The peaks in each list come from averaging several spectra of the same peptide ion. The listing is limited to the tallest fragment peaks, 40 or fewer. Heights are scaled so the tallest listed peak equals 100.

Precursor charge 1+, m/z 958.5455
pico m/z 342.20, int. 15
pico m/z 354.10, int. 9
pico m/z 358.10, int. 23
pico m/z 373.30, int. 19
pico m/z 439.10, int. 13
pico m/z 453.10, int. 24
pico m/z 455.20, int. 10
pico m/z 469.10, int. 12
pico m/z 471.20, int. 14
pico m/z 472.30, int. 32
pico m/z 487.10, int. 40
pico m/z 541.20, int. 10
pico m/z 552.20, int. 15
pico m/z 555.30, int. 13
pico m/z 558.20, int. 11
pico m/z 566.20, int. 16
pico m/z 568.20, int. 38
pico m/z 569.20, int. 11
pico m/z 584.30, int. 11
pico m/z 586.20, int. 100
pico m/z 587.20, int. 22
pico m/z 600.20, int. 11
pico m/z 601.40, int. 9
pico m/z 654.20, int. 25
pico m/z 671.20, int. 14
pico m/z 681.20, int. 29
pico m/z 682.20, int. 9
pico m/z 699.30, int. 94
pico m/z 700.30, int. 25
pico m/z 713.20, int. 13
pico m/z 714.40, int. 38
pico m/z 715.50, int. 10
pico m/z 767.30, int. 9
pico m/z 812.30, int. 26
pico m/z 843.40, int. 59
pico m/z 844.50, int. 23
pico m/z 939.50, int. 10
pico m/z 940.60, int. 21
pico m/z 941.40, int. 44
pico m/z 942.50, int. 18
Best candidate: DELEVILK, probability 99%
Molecular formula: C43H75N9O15
Explained intensity: 68%
Order taken from the database: none
Fragment matches:
y3: 373.30
y4: 472.30
y6: 714.40
y7: 843.40
b3: 358.10
b4: 487.10
b5: 586.20
b6: 699.30
b7: 812.30
y5-NH3: 584.30
b4-H2O: 469.10
b5-H2O: 568.20
b6-H2O: 681.20
a5: 558.20
a6: 671.20
b5-H2O 13C: 569.20
b5 13C: 587.20
b6-H2O 13C: 682.20
b6 13C: 700.30
y6 13C: 715.50
y7 13C: 844.50

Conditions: The material is from Rattus norvegicus. The peptide ions were fragmented by CID. Low-resolution MS/MS; allow 0.5 m/z on fragment masses.